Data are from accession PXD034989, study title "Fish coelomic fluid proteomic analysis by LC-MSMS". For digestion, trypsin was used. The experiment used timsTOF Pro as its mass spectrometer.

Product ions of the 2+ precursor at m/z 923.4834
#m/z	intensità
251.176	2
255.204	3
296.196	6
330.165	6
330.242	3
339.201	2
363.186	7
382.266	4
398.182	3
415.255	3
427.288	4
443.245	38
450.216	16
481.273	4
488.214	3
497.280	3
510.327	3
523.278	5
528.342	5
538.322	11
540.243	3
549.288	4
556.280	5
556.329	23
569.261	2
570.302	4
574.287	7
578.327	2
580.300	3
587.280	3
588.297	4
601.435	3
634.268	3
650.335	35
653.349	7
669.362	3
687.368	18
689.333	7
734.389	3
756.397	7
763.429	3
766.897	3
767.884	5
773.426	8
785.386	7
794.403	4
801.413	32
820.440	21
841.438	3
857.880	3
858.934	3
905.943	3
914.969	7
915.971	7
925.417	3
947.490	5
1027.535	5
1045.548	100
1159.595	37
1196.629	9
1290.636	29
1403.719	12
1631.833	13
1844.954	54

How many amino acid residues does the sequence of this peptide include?
17 residues.

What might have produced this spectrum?
ITVEIMNPQGITVSSEK
Estimated confidence: confident, 99%
Other possibilities: -

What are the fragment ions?
ion	m/z
y(3)	363.186
y(4)	450.216
y(5)	549.288
y(6)	650.335
y(7)	763.429
y(8)	820.440
y(10)	1045.548
y(10)++	523.278
y(11)	1159.595
y(11)++	580.300
y(12)	1290.636
y(13)	1403.719
y(14)++	766.897
y(15)	1631.833
b(4)	443.245
b(5)	556.329
b(6)	687.368
b(7)	801.413
b(11)	1196.629
y(10)-H2O	1027.535
b(3)-H2O	296.196
b(5)-H2O	538.322
b(6)-H2O	669.362
a(4)	415.255
a(5)	528.342
a(7)	773.426
precursor-NH3++	914.969
int. TVE	330.165
int. EIMN	488.214